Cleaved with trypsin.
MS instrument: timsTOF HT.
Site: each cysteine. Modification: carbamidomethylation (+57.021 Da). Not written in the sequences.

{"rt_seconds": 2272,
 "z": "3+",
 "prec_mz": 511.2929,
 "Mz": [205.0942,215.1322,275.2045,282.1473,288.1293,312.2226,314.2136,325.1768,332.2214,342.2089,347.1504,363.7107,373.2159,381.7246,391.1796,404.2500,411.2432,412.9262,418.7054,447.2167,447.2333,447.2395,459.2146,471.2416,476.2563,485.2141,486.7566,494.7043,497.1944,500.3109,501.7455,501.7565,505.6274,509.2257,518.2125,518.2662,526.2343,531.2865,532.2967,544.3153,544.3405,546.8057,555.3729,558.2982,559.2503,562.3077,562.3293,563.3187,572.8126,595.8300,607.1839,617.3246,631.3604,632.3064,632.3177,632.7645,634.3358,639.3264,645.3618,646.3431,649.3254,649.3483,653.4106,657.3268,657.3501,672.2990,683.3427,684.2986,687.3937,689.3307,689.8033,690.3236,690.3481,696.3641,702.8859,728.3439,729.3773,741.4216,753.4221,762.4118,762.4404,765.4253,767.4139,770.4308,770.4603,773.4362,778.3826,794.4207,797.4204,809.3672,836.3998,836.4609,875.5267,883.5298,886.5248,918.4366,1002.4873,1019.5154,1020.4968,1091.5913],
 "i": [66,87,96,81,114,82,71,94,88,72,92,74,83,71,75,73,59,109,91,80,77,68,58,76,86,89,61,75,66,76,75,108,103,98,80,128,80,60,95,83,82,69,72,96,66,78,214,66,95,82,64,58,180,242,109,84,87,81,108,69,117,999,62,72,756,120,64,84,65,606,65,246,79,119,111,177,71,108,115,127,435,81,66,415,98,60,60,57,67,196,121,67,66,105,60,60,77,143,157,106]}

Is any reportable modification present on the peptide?
Nope.

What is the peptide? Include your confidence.
KNVVSEILSGTEKK
Chance of being right: 0.99

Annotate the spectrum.
y2+ at 275.2045; a3+ at 314.2136; y6++ at 325.1768; b3+ at 342.2089; y7++ at 381.7246; y3+ at 404.2500; p-NH3+++ at 505.6274; y5-H2O+ at 544.3153; y5+ at 562.3293; y11++ at 595.8300; y6-NH3+ at 632.3177; y12++ at 645.3618; y6+ at 649.3483; b6+ at 657.3501; b7-NH3+ at 753.4221; y7+ at 762.4404; b7+ at 770.4308; y8+ at 875.5267; b8+ at 883.5298; y10+ at 1091.5913

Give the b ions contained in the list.
b3, b6, b7 and b8.

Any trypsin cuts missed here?
Cleavage did not occur after K1 and K13; the total is 2.